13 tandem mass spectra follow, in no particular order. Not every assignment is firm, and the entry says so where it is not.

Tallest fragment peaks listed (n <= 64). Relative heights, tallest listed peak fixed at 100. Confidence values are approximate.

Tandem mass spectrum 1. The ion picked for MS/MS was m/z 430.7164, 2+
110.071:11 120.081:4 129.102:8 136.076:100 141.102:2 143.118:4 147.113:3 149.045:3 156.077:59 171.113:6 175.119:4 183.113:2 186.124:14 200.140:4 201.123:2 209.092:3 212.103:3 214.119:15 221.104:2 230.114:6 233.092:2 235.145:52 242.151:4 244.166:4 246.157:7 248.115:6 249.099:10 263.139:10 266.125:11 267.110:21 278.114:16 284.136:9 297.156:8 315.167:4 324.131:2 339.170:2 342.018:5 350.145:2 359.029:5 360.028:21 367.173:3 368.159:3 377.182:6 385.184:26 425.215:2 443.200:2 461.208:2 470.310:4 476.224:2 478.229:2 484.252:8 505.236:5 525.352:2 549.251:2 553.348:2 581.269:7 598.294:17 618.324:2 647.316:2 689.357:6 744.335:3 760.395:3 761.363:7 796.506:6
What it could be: {"VYNVTQH": "99%"}
Modified residues: none
Calculated monoisotopic mass: 859.4188 Da
Share of listed intensity explained: 73%
Neutral mass: 859.418 Da
Ion assignments:
imm(Y): 136.076
y(1): 156.077
a(2): 235.145
y(3): 385.184
y(2)-NH3: 267.110
y(5): 598.294
internal YN: 278.114
internal NV: 214.119
internal NV-CO: 186.124
imm(H): 110.071
y(2)-H2O: 266.125
b(2): 263.139
y(2): 284.136
internal NVT-H2O: 297.156
y(4): 484.252
y(5)-NH3: 581.269
y(6): 761.363
internal TQ: 230.114
b(3): 377.182
internal NVT: 315.167
y(3)-H2O: 367.173
internal TQ-H2O: 212.103
y(6)-NH3: 744.335
y(3)-NH3: 368.159
internal VT: 201.123
internal VT-H2O: 183.113
internal YNVT: 478.229

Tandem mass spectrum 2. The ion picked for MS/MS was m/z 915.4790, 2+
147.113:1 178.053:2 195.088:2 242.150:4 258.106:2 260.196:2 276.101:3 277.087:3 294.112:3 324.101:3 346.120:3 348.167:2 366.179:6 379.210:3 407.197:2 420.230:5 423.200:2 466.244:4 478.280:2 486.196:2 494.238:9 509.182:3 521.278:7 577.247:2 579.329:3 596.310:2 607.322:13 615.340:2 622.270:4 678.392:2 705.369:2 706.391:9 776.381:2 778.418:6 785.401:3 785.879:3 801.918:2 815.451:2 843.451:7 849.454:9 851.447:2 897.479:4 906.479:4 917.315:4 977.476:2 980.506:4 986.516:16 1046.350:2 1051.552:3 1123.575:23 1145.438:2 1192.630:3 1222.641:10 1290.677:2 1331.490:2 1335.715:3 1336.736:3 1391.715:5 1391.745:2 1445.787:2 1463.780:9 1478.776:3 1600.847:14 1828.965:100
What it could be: {"VEHGALVHHAGTVTC[Carbamidomethyl]LK selected as M+1": "99%"}
Modified residues: carbamidomethylation on C15
Calculated monoisotopic mass: 1827.9414 Da
Share of listed intensity explained: 81%
Neutral mass: 1828.943 Da (M+1 peak)
Ion assignments:
precursor: 1828.965
y(10): 1123.575
y(9): 986.516
y(15): 1600.847
b(6): 607.322
y(11): 1222.641
b(7): 706.391
y(14): 1463.780
b(5): 494.238
y(8): 849.454
y(4): 521.278
b(8): 843.451
b(3): 366.179
y(7): 778.418
b(14)-H2O: 1391.715
y(3): 420.230
internal GAL: 242.150
precursor-NH3++: 906.479
b(9): 980.506
a(5): 466.244
internal HGAL: 379.210
b(10): 1051.552
a(6): 579.329
y(12): 1335.715
b(12)-H2O++: 596.310
a(7): 678.392
b(15)-H2O++: 776.381
b(4): 423.200
b(3)-H2O: 348.167
y(2): 260.196
b(14)++: 705.369
b(13)-H2O: 1290.677
y(14)-H2O: 1445.787
a(8): 815.451
internal HG: 195.088
y(1): 147.113

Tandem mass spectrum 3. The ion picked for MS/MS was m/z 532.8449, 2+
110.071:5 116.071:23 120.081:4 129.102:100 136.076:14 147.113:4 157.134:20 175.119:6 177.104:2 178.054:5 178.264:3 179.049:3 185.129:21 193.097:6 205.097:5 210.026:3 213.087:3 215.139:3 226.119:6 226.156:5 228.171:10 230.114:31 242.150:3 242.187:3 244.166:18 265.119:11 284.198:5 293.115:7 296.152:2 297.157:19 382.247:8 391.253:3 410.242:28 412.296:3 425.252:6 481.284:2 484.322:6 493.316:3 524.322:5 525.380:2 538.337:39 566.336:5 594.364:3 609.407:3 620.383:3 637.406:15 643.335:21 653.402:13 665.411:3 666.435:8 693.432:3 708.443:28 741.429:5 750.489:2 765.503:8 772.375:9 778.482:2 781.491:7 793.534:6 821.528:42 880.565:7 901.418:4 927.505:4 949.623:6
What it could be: {"ALVKPQAIKP": "99%"}
Modified residues: none
Calculated monoisotopic mass: 1063.6754 Da
Share of listed intensity explained: 48%
Neutral mass: 1063.675 Da
Ion assignments:
b(8): 821.528
internal PQAIK: 538.337
internal PQAI: 410.242
b(7): 708.443
y(1): 116.071
b(2): 185.129
a(2): 157.134
internal PQA: 297.157
y(2): 244.166
b(6): 637.406
y(6): 653.402
y(7): 781.491
y(8): 880.565
a(8): 793.534
internal KPQA: 425.252
b(9): 949.623
b(3): 284.198
y(2)-H2O: 226.156
y(7)++: 391.253
b(4): 412.296
a(6): 609.407
b(6)-NH3: 620.383

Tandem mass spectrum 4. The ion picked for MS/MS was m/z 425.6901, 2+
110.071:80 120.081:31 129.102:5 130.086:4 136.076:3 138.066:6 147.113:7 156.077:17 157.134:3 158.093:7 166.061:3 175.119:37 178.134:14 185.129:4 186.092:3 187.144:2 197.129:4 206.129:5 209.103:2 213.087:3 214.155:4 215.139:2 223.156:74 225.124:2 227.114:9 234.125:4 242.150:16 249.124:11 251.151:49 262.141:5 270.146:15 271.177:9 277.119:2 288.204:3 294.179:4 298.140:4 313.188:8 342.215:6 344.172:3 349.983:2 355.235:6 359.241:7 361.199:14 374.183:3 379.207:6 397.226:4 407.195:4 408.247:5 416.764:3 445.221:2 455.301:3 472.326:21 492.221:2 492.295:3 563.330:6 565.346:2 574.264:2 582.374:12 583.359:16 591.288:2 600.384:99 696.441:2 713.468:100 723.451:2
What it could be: {"FEEAFAH": "70%", "another sequence or form": "30%"}
Neutral mass: 849.366 Da
Ion assignments:
imm(H): 110.071
imm(F): 120.081
y(1): 156.077
a(2): 249.124
y(2): 227.114
y(1)-H2O: 138.066
y(3): 374.183
b(2): 277.119
y(4): 445.221
y(2)-H2O: 209.103
y(5): 574.264

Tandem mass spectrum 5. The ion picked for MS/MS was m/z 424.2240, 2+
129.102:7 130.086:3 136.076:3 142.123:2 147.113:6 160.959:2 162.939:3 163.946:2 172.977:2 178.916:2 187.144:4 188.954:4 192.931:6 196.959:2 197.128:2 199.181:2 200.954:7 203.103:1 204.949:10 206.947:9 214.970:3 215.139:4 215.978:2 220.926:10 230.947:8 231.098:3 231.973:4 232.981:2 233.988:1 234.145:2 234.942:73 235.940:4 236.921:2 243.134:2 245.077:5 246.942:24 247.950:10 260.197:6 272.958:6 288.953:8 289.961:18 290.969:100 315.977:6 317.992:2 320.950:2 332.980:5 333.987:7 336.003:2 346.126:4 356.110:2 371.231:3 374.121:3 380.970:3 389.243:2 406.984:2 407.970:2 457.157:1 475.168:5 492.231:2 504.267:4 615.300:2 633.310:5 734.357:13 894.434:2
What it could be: {"ITEDELK": "90%"}
Modified residues: none
Calculated monoisotopic mass: 846.4335 Da
Share of listed intensity explained: 13%
Neutral mass: 846.433 Da
Ion assignments:
y(6): 734.357
y(1)-H2O: 129.102
y(1): 147.113
y(2): 260.197
y(5): 633.310
y(4): 504.267
a(2): 187.144
b(2): 215.139
y(1)-NH3: 130.086
y(3)-H2O: 371.231
y(5)-H2O: 615.300
b(2)-H2O: 197.128
y(3): 389.243

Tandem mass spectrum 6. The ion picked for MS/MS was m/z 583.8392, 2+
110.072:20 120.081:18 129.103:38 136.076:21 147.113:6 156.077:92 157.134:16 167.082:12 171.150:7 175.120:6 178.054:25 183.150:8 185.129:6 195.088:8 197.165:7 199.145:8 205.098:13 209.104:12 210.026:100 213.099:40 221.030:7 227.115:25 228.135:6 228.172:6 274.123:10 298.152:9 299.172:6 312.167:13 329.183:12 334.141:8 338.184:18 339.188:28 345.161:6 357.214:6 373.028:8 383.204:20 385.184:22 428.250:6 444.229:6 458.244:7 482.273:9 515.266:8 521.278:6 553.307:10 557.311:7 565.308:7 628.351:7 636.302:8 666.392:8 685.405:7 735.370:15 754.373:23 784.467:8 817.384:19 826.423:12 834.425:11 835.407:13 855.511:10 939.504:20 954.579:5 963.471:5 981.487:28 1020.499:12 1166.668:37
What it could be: {"KVLC[Carbamidomethyl]LAVAVGH": "99%"}
Modified residues: carbamidomethylation on C4
Calculated monoisotopic mass: 1165.6641 Da
Share of listed intensity explained: 36%
Neutral mass: 1165.664 Da
Ion assignments:
y(1): 156.077
y(2): 213.099
precursor: 1166.668
y(4): 383.204
y(9): 939.504
imm(H): 110.072
y(3): 312.167
y(8): 826.423
b(8): 855.511
y(6): 553.307
y(5): 482.273
b(7): 784.467
y(7): 666.392
y(2)-H2O: 195.088
internal LC[Carbamidomethyl]LA: 458.244
b(6): 685.405
b(5)-NH3++: 299.172
internal C[Carbamidomethyl]LAV: 444.229
internal AVG: 228.135
b(2): 228.172
internal C[Carbamidomethyl]LA: 345.161
b(9): 954.579

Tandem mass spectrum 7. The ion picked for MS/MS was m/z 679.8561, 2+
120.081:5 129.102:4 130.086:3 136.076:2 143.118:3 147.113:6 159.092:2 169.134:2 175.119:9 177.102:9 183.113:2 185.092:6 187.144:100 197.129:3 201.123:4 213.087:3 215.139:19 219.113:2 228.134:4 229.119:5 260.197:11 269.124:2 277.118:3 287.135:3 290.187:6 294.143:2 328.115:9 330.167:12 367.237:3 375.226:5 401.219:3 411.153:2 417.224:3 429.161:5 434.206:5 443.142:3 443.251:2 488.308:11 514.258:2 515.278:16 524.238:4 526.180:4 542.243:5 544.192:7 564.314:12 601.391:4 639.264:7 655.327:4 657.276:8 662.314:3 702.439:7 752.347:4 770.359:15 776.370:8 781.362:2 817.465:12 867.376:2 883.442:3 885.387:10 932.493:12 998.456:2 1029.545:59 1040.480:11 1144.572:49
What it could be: {"TIDPDDTILDLK": "99%"}
Modified residues: none
Calculated monoisotopic mass: 1357.6977 Da
Share of listed intensity explained: 72%
Neutral mass: 1357.698 Da
Ion assignments:
a(2): 187.144
y(9): 1029.545
y(10): 1144.572
b(2): 215.139
y(9)++: 515.278
y(7): 817.465
y(8): 932.493
b(3): 330.167
y(2): 260.197
y(4): 488.308
internal DPD: 328.115
b(6): 657.276
y(6): 702.439
b(6)-H2O: 639.264
y(1): 147.113
internal DP-CO: 185.092
b(5): 542.243
internal ID: 229.119
y(3): 375.226
internal PDDT: 429.161
y(5): 601.391
internal ID-CO: 201.123
b(5)-H2O: 524.238
y(1)-H2O: 129.102
internal PDDTIL: 655.327
internal DPDD: 443.142
internal DP: 213.087
y(1)-NH3: 130.086
b(2)-H2O: 197.129
internal DTIL: 443.251

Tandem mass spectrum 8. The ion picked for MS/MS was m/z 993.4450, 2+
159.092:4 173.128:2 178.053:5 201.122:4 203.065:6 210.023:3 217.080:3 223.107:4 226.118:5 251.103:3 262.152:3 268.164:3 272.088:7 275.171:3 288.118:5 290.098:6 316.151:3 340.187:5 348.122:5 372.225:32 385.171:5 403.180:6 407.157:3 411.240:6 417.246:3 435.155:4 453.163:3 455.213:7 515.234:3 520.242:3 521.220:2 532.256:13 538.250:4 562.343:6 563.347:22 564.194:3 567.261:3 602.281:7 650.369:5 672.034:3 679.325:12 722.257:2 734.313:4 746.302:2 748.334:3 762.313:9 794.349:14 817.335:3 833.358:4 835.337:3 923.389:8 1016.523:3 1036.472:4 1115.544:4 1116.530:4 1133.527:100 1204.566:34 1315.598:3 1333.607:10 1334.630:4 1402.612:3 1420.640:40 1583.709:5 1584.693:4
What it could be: {"LSDSYSEAPLEDFC[Carbamidomethyl]PQK": "99%"}
Modified residues: carbamidomethylation on C14
Calculated monoisotopic mass: 1984.8724 Da
Share of listed intensity explained: 75%
Neutral mass: 1984.875 Da
Ion assignments:
y(9): 1133.527
y(12): 1420.640
y(10): 1204.566
y(3): 372.225
y(6): 794.349
y(4): 532.256
y(5): 679.325
y(11): 1333.607
internal PLEDFC[Carbamidomethyl]: 762.313
y(7): 923.389
internal SDS-H2O: 272.088
internal PLEDF: 602.281
internal PLED: 455.213
b(4): 403.180
internal SDS: 290.098
internal SD: 203.065
y(13): 1583.709
internal PQ: 226.118
internal SEA: 288.118
b(4)-H2O: 385.171
internal PLE: 340.187
y(8): 1036.472
b(2): 201.122
internal SY-CO: 223.107
b(3): 316.151
internal SY: 251.103
y(9)++: 567.261
internal SDSY: 453.163
y(12)-H2O: 1402.612
b(8)-H2O: 835.337
y(11)-H2O: 1315.598
y(4)-NH3: 515.234
y(2): 275.171
internal SE: 217.080
a(2): 173.128

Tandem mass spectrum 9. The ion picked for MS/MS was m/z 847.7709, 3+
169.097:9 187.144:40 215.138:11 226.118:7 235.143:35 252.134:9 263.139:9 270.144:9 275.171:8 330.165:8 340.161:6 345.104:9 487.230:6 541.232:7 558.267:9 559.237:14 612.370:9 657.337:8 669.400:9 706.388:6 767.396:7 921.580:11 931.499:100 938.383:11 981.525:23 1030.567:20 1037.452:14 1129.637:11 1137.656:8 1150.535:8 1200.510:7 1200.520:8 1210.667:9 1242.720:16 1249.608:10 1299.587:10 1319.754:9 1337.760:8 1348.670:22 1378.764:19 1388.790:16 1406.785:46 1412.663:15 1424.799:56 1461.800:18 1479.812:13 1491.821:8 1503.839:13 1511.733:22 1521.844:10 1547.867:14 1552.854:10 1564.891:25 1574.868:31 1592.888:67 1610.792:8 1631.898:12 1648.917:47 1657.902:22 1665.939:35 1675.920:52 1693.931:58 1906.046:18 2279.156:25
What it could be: no reliable match
Neutral mass: 2540.291 Da

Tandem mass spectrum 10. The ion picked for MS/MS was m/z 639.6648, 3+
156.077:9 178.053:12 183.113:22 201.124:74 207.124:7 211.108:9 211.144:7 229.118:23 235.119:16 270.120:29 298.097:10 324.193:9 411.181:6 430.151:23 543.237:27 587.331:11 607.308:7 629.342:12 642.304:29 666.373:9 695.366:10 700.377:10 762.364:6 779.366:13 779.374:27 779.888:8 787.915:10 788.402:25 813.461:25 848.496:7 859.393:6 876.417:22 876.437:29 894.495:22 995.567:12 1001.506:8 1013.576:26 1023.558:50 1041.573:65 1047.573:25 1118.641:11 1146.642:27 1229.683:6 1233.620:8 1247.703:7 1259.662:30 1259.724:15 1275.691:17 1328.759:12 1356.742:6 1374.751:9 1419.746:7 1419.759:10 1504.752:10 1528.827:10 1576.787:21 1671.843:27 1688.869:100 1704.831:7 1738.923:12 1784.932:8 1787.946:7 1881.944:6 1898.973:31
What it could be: {"EVLADRPLFPHVLC[Carbamidomethyl]HN": "99%"}
Modified residues: carbamidomethylation on C14
Calculated monoisotopic mass: 1915.9727 Da
Share of listed intensity explained: 63%
Neutral mass: 1915.973 Da
Ion assignments:
y(14): 1688.869
a(2): 201.124
b(9): 1041.573
b(9)-H2O: 1023.558
y(2): 270.120
y(5): 642.304
y(4): 543.237
y(14)-NH3: 1671.843
a(9): 1013.576
y(13)++: 788.402
b(2): 229.118
y(3): 430.151
y(7): 876.417
b(8): 894.495
b(11): 1275.691
internal PH: 235.119
y(6): 779.366
b(11)-H2O++: 629.342
y(12): 1504.752
y(11)++: 695.366
internal C[Carbamidomethyl]H: 298.097
b(12): 1374.751
b(2)-H2O: 211.108
b(3)-H2O: 324.193
y(10): 1233.620
b(15): 1784.932
y(13)-NH3++: 779.888
internal PH-CO: 207.124
internal PL: 211.144
y(15): 1787.946
internal PHVLC[Carbamidomethyl]: 607.308
b(12)-H2O: 1356.742
y(7)-NH3: 859.393
internal LC[Carbamidomethyl]H: 411.181

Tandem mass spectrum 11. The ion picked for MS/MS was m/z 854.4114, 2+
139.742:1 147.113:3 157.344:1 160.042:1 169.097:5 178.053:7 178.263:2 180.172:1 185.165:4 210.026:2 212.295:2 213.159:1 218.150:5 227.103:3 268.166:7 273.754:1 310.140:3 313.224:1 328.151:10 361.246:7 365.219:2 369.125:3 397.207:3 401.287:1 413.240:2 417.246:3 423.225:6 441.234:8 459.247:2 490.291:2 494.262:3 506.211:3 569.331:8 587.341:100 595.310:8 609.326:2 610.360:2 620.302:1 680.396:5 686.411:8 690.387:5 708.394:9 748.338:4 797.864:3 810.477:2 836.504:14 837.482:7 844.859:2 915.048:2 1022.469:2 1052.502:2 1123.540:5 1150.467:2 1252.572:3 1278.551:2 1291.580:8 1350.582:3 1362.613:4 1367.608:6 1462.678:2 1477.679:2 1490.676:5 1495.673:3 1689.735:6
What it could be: {"LVQDEAQELQDAQAK + a sodium ion in place of a proton (+21.982 Da) (site open)": "90%"}
Neutral mass: 1706.808 Da
Ion assignments:
b(11): 1291.580
y(12): 1367.608
b(13): 1490.676
y(2): 218.150
y(10): 1123.540
a(2): 185.165
y(13)++: 748.338
b(12): 1362.613
y(1): 147.113
y(11): 1252.572
y(12)-NH3: 1350.582
y(4): 417.246
y(14)++: 797.864
y(13): 1495.673
y(9): 1052.502
a(13): 1462.678
b(2): 213.159
a(3): 313.224

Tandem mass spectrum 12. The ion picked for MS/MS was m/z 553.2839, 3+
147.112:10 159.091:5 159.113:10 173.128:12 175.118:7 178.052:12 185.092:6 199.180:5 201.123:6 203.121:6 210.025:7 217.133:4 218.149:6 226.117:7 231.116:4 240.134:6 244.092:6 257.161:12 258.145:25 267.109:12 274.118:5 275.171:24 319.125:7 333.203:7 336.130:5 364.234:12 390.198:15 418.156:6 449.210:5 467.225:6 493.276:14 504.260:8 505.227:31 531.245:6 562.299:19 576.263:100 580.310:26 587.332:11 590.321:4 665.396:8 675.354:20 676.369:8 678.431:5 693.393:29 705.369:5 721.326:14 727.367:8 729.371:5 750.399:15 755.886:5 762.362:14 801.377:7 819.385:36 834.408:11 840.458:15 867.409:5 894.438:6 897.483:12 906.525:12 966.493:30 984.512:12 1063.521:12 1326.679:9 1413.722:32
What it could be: {"FPSLLTH[Carbamidomethyl]NENMVAK": "20%", "[Carbamidomethyl]-FPSLLTHNENMVAK": "10%", "FPSLLTHNE[Carbamidomethyl]NMVAK": "5%", "another sequence or form": "65%"}
Neutral mass: 1656.830 Da
Ion assignments under the best match:
y(12): 1413.722
y(5): 562.299
y(1): 147.112
y(3)++: 159.113
y(11): 1326.679
y(13)+++: 504.260
y(2): 218.149
y(2)-NH3: 201.123
y(13)++: 755.886
a(2): 217.133

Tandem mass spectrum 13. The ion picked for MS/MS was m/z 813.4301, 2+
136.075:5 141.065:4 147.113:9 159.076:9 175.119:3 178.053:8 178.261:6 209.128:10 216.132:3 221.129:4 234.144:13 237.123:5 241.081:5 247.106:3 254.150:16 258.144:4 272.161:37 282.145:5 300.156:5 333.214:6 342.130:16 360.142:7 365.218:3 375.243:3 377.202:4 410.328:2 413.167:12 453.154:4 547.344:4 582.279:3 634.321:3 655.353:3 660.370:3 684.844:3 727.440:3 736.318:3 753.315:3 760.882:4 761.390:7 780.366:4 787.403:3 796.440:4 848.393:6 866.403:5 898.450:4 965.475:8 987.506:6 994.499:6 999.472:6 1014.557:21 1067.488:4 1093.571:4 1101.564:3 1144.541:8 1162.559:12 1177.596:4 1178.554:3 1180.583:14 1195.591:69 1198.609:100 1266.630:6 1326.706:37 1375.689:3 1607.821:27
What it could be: {"[Carbamidomethyl]-EIKPNGGYYTLVSK": "60%", "E[Carbamidomethyl]IKPNGGYYTLVSK": "10%", "another sequence or form": "30%"}
Neutral mass: 1624.846 Da
Ion assignments under the best match:
y(11): 1198.609
y(12): 1326.706
a(2): 272.161
b(10): 1180.583
y(2): 234.144
b(10)-H2O: 1162.559
y(1): 147.113
a(1): 159.076
y(3): 333.214
y(9): 987.506
imm(Y): 136.075
b(2): 300.156
b(2)-H2O: 282.145
b(8)-H2O: 898.450
y(5): 547.344
b(7)++: 377.202
b(12)-NH3: 1375.689
y(10): 1101.564
b(10)-NH3++: 582.279
y(12)-NH3++: 655.353
y(2)-H2O: 216.132

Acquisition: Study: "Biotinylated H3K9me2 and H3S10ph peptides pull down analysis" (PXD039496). Source organism: Mus musculus. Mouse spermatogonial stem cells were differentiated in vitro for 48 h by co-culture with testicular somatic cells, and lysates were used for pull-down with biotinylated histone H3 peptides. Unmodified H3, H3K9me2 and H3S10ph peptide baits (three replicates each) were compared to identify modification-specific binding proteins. Digestion enzyme: trypsin. Data acquired on Orbitrap Fusion Lumos. Fragment peaks have been charge-reduced to 1+ wherever their charge could be determined.